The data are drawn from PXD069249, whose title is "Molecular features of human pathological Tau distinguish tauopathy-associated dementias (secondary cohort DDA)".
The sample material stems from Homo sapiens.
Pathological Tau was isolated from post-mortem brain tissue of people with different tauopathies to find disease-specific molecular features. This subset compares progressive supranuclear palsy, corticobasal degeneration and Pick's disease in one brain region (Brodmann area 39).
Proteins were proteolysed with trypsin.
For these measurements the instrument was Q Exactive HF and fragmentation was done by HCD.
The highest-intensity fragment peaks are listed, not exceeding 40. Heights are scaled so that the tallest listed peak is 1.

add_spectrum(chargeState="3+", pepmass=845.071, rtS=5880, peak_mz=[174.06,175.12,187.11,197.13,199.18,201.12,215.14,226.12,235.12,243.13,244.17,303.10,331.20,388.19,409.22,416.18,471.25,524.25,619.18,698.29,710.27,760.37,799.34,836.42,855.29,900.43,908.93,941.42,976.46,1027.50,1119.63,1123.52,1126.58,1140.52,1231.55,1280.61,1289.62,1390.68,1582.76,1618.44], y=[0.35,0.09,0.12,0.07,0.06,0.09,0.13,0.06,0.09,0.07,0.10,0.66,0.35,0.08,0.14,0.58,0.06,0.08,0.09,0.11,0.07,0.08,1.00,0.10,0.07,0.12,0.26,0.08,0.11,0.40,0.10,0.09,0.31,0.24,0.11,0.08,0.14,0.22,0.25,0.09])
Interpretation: (+42.01)-MELLSTPHSIEINNITC(+71.04)DSFR
ID confidence: very strong, 99%
Calculated mass: 2532.1989 Da
Backbone bonds with an ion: 12 of 20
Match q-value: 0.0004
Protein's organism: Homo sapiens
Neutral mass: 2532.191 Da
Residues whose order the peaks leave open: L4-T6, P7-H8, S9-E11, N13-I15, S19-F20
Ion assignments: 174.06 [b1] | 175.12 [y1] | 197.13 [int. IT-H2O] | 201.12 [int. LS] | 215.14 [int. IT] | 235.12 [int. PH] | 243.13 [int. EL] | 303.10 [b2] | 388.19 [a3] | 409.22 [y3] | 416.18 [b3] | 524.25 [y4] | 698.29 [y5] | 799.34 [y6] | 900.43 [y15-NH3^2+] | 908.93 [y15^2+] | 1140.52 [y9] | 1280.61 [b11] | 1582.76 [y13]